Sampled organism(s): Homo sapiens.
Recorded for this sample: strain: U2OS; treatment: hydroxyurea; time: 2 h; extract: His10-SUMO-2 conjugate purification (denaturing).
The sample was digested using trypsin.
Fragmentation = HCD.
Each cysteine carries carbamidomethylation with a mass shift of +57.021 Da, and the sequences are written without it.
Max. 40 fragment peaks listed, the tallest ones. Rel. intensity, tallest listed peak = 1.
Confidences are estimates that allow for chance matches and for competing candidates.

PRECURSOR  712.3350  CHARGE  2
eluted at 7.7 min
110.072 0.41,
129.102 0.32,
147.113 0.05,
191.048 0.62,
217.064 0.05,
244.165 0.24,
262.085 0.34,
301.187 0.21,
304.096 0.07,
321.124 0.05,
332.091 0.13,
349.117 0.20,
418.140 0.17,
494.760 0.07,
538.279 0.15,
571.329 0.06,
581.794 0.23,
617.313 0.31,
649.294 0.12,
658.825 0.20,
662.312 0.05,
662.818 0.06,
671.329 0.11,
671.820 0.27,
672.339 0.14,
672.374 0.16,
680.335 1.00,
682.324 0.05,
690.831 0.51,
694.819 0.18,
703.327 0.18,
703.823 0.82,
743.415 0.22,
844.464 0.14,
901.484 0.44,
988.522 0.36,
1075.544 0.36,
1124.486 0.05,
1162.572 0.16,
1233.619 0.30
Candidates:
1) (carb)-M(ox)ASSSGTATNRPGK [0.99]
PTMs: carbamylation on the N-terminus and oxidation on M1; Elemental formula: C54H94N20O23S; Calculated monoisotopic mass: 1422.6521 Da; Error: +2.3 ppm; Explained intensity: 72%; Bond coverage: 11 of 13; Protein match: MAX gene-associated protein (MGA, Q8IWI9); Organism: Homo sapiens; Precursor neutral mass: 1422.655 Da; Residues whose order the peaks leave open: N10-R11, P12-G13
Annotated peaks: 147.113 is y1, 301.187 is y3, 571.329 is y5, 672.374 is y6, 743.415 is y7, 844.464 is y8, 901.484 is y9, 988.522 is y10, 494.760 is y10^2, 1075.544 is y11, 538.279 is y11^2, 1162.572 is y12, 581.794 is y12^2, 1233.619 is y13, 617.313 is y13^2, 191.048 is b1, 262.085 is b2, 349.117 is b3, 129.102 is y1-H2O, 418.140 is b4-H2O, 321.124 is a3, 680.335 is parent-CH4SO^2, 703.327 is parent-H2O^2, 703.823 is parent-NH3^2